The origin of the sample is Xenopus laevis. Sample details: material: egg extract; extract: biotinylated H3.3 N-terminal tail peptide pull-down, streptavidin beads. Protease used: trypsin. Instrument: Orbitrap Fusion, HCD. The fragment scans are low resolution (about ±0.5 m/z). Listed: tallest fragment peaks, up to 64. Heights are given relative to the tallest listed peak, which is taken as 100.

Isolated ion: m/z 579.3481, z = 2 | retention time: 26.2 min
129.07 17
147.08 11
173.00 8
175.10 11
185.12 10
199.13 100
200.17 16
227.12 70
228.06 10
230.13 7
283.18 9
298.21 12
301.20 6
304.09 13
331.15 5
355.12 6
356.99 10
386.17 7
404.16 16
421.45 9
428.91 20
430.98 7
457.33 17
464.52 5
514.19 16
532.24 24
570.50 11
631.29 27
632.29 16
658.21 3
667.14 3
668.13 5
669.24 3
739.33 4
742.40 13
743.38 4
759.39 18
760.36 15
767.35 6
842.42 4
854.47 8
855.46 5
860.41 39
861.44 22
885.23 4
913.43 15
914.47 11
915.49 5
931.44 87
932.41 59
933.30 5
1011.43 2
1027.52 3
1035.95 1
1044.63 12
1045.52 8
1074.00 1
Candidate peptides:
- LLATQVQGTVK: 99%
Modifications: none | Elemental formula: C51H92N14O16 | Precursor mass error: +0.1 ppm | Backbone bonds with an ion: 8 of 10 | Observed mass: 1156.682 Da
Fragment assignments: y1-H2O+ (129.07), y1+ (147.08), a2+ (199.13), b2+ (227.12), b3+ (298.21), y4-H2O+ (386.17), y4+ (404.16), y8++ (430.98), y9-H2O++ (457.33), y5-H2O+ (514.19), y5+ (532.24), p-H2O++ (570.50), y6+ (631.29), y7-NH3+ (742.40), y7-NH3+ 13C (743.38), y7+ (759.39), y8-H2O+ (842.42), y8+ (860.41), y8+ 13C (861.44), y9-H2O+ (913.43), y9+ (931.44), y9+ 13C (932.41), b10+ (1011.43), y10-NH3+ (1027.52), y10+ (1044.63), y10+ 13C (1045.52)